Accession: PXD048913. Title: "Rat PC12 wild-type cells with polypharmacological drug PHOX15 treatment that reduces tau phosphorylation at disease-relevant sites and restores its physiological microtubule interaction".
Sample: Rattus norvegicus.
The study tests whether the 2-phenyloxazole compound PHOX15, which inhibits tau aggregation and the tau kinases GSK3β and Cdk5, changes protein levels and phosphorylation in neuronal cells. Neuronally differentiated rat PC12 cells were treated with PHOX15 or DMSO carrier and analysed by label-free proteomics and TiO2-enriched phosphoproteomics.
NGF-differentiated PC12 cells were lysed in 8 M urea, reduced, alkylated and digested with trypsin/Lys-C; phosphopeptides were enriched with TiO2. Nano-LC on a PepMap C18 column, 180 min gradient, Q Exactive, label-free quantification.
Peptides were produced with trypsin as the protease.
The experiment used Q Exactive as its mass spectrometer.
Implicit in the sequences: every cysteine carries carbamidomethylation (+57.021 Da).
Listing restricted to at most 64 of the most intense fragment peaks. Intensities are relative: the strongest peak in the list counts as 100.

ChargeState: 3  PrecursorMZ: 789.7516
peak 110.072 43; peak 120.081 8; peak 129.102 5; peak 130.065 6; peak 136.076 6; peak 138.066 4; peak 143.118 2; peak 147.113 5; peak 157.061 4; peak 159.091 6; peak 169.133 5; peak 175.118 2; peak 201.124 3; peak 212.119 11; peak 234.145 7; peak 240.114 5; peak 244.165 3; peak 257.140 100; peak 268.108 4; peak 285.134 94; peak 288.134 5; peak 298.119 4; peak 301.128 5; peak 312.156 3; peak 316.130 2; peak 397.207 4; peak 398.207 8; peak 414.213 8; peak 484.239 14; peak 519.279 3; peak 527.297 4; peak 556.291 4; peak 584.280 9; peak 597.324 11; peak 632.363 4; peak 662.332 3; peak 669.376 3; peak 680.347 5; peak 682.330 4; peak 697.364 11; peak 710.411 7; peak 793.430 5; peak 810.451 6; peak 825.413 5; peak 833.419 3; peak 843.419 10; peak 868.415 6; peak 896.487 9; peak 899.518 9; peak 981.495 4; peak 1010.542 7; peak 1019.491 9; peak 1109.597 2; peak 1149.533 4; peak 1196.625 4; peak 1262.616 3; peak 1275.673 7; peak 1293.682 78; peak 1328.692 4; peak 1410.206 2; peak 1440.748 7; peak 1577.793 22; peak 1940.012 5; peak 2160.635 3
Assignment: FLHMLSNPVDLSNPAVISSTPK
Est. probability: 0.80
Other candidates: FHLMLSNPVDLSNPAVISSTPK, probability 0.05
Neutral mass: 2366.233 Da
Fragment matches for the first candidate:
- 110.072: Imm-H
- 120.081: Imm-F
- 129.102: y(1)-H2O
- 147.113: y(1)
- 244.165: y(2)
- 519.279: y(5)
- 632.363: y(6)
- 825.413: b(7)-H2O
- 843.419: b(7)
- 899.518: y(9)
- 1328.692: y(13)
Likely interfering peptide: HFPSVNWLISYSK, charge 2, m/z 789.41; its peaks: y(2) 234.145, b(2) 285.134, y(3) 397.207, y(4) 484.239, y(5) 597.324, b(6) 682.330, y(6) 710.411, b(7) 868.415, y(7) 896.487, b(8) 981.495, y(9) 1109.597, y(10) 1196.625, y(11) 1293.682, y(12) 1440.748